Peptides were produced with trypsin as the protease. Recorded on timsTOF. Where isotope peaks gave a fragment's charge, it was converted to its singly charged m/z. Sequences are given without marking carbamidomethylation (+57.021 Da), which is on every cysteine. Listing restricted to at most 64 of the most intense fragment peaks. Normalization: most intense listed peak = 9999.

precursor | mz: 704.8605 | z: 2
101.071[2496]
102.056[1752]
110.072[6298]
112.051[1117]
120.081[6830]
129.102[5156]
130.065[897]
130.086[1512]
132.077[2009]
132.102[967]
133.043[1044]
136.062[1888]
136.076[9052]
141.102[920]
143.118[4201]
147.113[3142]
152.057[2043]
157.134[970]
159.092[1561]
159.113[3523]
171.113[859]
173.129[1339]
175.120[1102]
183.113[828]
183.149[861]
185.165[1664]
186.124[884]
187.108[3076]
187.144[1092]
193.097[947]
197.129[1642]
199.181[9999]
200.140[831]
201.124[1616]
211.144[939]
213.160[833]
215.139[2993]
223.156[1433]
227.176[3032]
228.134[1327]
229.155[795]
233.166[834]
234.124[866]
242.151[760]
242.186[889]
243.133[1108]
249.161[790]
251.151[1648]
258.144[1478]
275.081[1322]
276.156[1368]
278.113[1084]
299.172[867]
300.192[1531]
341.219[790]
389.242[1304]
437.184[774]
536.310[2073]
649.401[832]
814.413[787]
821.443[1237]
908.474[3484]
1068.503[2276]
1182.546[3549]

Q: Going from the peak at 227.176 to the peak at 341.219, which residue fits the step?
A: Subtraction gives 114.043, which matches the residue mass of asparagine (N) (114.043).

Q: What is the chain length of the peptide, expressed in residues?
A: The peptide has 12 residues.

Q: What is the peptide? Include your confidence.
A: LINCSGDIFLEK
How sure: confident, 99%
Other candidates: none

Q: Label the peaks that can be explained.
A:
  102.056 imm(E)
  120.081 imm(F)
  129.102 y1-H2O
  130.086 y1-NH3
  133.043 imm(C(cam))
  147.113 y1
  199.181 a2
  227.176 b2
  258.144 y2-H2O
  276.156 y2
  341.219 b3
  389.242 y3
  536.310 y4
  821.443 y7
  908.474 y8
  1068.503 y9
  1182.546 y10

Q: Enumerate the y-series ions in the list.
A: y1, y2, y3, y4, y7, y8, y9 and y10.

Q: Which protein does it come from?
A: AP-3 complex subunit mu-1 (Ap3m1, Q9JKC8), residues 7 to 18.

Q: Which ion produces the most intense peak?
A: m/z 199.181, ion a2, the first 2 residues (LI), charge 1+, minus CO.

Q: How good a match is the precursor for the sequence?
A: Theoretical m/z = 704.8607, thus error = -0.3 ppm.